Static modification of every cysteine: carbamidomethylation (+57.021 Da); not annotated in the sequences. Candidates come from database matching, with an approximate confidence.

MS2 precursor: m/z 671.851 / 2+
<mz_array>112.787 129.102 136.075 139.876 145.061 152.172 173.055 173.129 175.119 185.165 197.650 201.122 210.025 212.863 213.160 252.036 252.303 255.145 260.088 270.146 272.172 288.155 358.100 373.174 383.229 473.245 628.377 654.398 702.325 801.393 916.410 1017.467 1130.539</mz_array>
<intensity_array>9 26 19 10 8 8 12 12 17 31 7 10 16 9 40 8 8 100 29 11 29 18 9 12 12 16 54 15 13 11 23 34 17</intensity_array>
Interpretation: VLITDVNDNSPR
Conf.: 0.99
Lower-ranked matches: none
Modified residues: none
Formula: C56H95N17O21
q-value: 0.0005
Stretches of unproven order: V1-L2, N7-D8, N9-S10
Peaks accounted for: y1 at 175.12, y2 at 272.17, y4 at 473.25, y6 at 702.33, y7 at 801.39, y8 at 916.41, y9 at 1017.47, y10 at 1130.54, b2 at 213.16, y2-NH3 at 255.15, a2 at 185.17

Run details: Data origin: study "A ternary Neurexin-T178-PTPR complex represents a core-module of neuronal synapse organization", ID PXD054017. The study's record names Mus musculus and Rattus norvegicus. Conditions of this sample: genotype: T178B knockdown (shRNA); treatment: affinity purification with anti-PTPRS; method: Q Exactive HF-X, HCD top25. Proteolysis was carried out with trypsin.